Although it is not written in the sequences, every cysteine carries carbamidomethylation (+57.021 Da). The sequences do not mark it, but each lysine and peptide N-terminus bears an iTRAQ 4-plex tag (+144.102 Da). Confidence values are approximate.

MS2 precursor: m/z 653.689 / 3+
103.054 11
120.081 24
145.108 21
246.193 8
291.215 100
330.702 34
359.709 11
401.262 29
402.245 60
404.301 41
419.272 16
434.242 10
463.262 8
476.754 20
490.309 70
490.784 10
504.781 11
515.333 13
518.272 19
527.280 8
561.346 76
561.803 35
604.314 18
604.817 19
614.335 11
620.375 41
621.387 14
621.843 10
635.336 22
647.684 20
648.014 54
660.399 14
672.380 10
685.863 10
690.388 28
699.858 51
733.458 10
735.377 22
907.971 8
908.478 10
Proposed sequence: AATSRYTLNFEAAQK
Est. probability: 99%
PTMs: only the fixed ones; Formula: C81[13C]6H139N23[15N]2O26; Intensity explained: 66%; Bond coverage: 7 of 14; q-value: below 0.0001; Protein: Versican core protein (VCAN, P13611); Neutral mass: 1958.045 Da; Residues the ladder does not order: A1-L8
Marked peaks: 291.215 [y1]; 561.346 [y4]; 490.309 [y3]; 402.245 [y2-NH3]; 648.014 [precursor-NH3+++]; 699.858 [b11++]; 561.803 [b9++]; 401.262 [y2-H2O]; 690.388 [y5]; 120.081 [imm. F]; 735.377 [b12++]; 635.336 [b10++]; 145.108 [cleaved tag]; 647.684 [precursor-H2O+++]; 419.272 [y2]; 504.781 [b8++]; 614.335 [b5-NH3]; 672.380 [y5-H2O]

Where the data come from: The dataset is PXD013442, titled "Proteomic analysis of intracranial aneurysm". In terms of species, the sample is from Homo sapiens. Sample details: material: brain vessel tissue; groups in itraq mix: control and three intracranial aneurysm subgroups (pooled). The proteins had been digested by trypsin. Mass spectrometer LTQ Orbitrap, fragmentation HCD.